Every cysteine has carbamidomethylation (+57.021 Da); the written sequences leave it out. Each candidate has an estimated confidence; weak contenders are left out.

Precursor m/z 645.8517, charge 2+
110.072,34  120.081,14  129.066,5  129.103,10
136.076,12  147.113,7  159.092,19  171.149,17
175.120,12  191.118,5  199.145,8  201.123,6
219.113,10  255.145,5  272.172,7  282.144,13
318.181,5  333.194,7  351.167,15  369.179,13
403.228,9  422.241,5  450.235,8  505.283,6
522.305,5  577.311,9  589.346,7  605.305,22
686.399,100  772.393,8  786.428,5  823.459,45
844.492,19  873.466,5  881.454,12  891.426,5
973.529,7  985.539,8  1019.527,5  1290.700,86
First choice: [Gln->pyro-Glu]-QAVSVHPGFLPR
Probability: 0.99
Alternative assignments: none
Formula: C60H91N17O15
Calculated monoisotopic mass: 1289.6881 Da
Matched intensity: 68%
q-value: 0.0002
Protein match: Aminoglycoside phosphotransferase domain-containing protein (SMACR_00446, A0A8S8ZSL1)
Location: 268-279
Measured neutral mass: 1289.689 Da
Peaks accounted for:
175.120,y1
272.172,y2
589.346,y5
686.399,y6
823.459,y7
505.283,y9^2
282.144,b3
369.179,b4
605.305,b6
1019.527,b10
255.145,y2-NH3
351.167,b4-H2O
450.235,b5-H2O
577.311,a6
1290.700,precursor
318.181,internal GFL
110.072,imm H
120.081,imm F

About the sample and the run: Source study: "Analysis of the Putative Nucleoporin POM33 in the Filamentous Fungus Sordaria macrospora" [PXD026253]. Sampled organism(s): Sordaria macrospora. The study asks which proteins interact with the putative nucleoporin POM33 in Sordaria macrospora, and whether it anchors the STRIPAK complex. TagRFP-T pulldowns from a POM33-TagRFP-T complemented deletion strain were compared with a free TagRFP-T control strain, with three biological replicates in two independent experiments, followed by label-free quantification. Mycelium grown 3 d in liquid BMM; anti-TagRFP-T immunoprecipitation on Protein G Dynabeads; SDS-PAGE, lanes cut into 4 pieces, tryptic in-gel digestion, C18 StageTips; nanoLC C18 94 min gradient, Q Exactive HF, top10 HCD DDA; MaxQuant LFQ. Sample conditions: material: mycelium; medium: biomalt maize medium (BMM), liquid; time: 3 days growth; extract: anti-TagRFP-T pulldown, in-gel tryptic digest. Proteolysis was carried out with trypsin. Analysis was carried out on Q Exactive HF. Fragments with a clear isotope pattern were recalculated as singly charged ions.